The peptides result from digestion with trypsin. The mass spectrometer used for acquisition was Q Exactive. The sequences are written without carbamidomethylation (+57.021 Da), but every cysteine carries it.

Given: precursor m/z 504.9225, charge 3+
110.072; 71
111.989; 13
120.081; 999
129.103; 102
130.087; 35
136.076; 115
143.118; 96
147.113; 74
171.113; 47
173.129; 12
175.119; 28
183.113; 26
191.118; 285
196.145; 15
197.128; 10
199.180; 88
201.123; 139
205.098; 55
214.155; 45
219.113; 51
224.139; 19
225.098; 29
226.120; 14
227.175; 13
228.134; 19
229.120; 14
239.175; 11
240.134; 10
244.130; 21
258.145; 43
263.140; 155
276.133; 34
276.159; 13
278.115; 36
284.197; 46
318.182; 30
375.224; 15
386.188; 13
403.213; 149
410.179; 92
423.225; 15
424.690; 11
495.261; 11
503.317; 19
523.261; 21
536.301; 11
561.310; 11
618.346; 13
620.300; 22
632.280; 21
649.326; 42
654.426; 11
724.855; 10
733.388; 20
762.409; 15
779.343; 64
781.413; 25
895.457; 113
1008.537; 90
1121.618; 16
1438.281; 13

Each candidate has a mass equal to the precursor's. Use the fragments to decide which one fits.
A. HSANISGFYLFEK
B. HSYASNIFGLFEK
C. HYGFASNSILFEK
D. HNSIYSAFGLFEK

HSANISGFYLFEK, labeled A. Matches among the b and y ions: 7 for A, 5 for B, 5 for C and 4 for D.

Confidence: almost certain
Annotation: y_1+ = 147.113 | y_2+ = 276.159 | y_3+ = 423.225 | y_4+ = 536.301 | b_2+ = 225.098 | b_4+ = 410.179 | b_5+ = 523.261 | y_1-H2O+ = 129.103 | y_1-NH3+ = 130.087 | y_2-H2O+ = 258.145 | IS-CO internal = 173.129 | IS-H2O internal = 183.113 | IS internal = 201.123 | GF internal = 205.098 | NI internal = 228.134 | imm(H) = 110.072 | imm(F) = 120.081 | imm(Y) = 136.076
Probably co-isolated: AFGLIINYDKVEK [z=3] - b_2+ = 219.113 | b_3+ = 276.133 | y_3+ = 375.224 | y_4+ = 503.317 | y_5+ = 618.346 | y_6+ = 781.413 | y_7+ = 895.457 | y_8+ = 1008.537 | y_9+ = 1121.618